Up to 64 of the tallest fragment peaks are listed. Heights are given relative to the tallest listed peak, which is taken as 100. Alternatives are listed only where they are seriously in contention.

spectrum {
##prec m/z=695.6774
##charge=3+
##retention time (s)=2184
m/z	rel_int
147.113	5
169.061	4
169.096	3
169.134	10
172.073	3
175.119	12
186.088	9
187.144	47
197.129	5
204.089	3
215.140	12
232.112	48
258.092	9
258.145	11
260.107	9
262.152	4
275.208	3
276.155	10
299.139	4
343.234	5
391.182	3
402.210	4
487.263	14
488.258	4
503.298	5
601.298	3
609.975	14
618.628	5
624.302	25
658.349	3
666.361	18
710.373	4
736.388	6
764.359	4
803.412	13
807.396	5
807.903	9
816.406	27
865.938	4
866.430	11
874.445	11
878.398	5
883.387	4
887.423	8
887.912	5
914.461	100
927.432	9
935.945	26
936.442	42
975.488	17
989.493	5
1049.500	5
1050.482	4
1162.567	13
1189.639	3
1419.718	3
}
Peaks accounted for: 175.119 = y1, 503.298 = y4, 666.361 = y5, 803.412 = y6, 402.210 = y6(2+), 874.445 = y7, 975.488 = y8, 488.258 = y8(2+), 1189.639 = y10, 1419.718 = y12, 710.373 = y12(2+), 807.396 = y14(2+), 887.423 = y15(2+), 935.945 = y16(2+), 624.302 = y16(3+), 215.140 = b2, 927.432 = y16-NH3(2+), 197.129 = b2-H2O, 878.398 = b8-H2O, 187.144 = a2, 807.903 = y14(2+) isotope, 936.442 = y16(2+) isotope
Peptide: TLPC[+57.0215]GHTETITAHYTLNR [0.99]
Modifications: carbamidomethylation on C4 | Elemental formula: C89H141N27O29S | Calculated mass: 2084.0109 Da | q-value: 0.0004 | From protein: Pregnancy zone protein (PZP, P20742) | Precursor neutral mass: 2084.010 Da | Peptide ends: one end was not made by the enzyme

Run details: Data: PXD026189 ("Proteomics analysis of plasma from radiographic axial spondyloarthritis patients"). Organism(s): Homo sapiens. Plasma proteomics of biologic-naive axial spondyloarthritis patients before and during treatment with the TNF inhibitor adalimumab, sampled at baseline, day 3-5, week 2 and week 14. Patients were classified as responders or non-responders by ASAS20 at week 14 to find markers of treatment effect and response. Sample conditions: material: depleted plasma; time: baseline; treatment: none (pre-treatment); clinical group: axial spondyloarthritis, responder. The protease here was trypsin. The mass spectrometer was Q Exactive HF.